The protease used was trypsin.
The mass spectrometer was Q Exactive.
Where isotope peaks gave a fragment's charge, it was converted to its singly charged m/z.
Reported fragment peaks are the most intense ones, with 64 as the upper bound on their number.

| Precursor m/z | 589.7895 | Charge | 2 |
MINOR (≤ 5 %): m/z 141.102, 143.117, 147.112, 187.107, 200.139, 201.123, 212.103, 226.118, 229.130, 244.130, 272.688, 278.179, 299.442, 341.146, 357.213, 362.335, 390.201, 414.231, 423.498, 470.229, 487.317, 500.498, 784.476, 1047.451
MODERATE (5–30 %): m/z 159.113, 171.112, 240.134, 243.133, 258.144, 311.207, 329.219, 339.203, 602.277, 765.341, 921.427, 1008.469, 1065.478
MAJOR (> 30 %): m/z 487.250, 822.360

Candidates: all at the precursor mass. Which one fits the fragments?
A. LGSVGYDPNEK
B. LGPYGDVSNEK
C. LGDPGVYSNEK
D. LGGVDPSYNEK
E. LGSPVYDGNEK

A, peptide LGSVGYDPNEK.

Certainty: 99%
Fragment annotation: a2+ 143.117 | y1+ 147.112 | internal-SV-CO 159.113 | b2+ 171.112 | internal-SV 187.107 | internal-PN 212.103 | internal-GSV-H2O 226.118 | b3-H2O+ 240.134 | internal-GSV 244.130 | b3+ 258.144 | a4+ 329.219 | b4-H2O+ 339.203 | internal-PNE 341.146 | b4+ 357.213 | y3+ 390.201 | b5+ 414.231 | y4-NH3+ 470.229 | y4+ 487.250 | y5+ 602.277 | y6+ 765.341 | y7+ 822.360 | y8+ 921.427 | y9+ 1008.469 | y10+ 1065.478